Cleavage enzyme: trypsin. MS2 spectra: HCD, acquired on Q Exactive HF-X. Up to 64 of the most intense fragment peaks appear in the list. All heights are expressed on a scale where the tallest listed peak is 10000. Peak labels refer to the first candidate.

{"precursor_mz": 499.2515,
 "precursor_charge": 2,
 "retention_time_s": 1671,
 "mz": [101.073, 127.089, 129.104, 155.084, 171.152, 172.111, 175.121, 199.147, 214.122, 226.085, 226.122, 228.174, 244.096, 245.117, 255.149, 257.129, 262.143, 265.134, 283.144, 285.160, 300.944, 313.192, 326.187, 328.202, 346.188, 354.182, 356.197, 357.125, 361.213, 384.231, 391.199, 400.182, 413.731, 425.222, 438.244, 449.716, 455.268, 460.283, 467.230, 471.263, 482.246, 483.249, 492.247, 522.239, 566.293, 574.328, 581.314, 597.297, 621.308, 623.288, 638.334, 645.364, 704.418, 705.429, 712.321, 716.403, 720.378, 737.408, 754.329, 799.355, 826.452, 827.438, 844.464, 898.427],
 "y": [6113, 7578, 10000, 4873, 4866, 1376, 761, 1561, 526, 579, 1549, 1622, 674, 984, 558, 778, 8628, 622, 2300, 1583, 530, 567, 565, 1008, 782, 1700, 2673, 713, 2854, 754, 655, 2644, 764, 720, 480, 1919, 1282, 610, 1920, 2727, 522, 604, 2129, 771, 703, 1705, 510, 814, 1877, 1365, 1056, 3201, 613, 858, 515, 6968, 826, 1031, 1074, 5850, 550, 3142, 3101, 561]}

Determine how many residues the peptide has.
Residues: 9.

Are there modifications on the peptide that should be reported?
The answer is no.

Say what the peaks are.
171.152 -> a2; 175.121 -> y1; 199.147 -> b2; 346.188 -> y3; 400.182 -> y7++; 449.716 -> y8++; 483.249 -> y4; 597.297 -> y5; 712.321 -> y6; 799.355 -> y7; 898.427 -> y8

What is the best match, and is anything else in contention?
VVSDNHGNR
Reliability: near certain

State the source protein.
Phosphoesterase (ysnB, A0A1D2KT03, Brochothrix thermosphacta), residues 5 to 13.

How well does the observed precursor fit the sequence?
A theoretical m/z of 499.2441 puts the error at +14.8 ppm.

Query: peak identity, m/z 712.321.
Peak at m/z 712.321, assigned y6: the last 6 residues (DNHGNR), charge 1+.

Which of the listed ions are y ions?
y1, y3, y4, y5, y6, y7 and y8.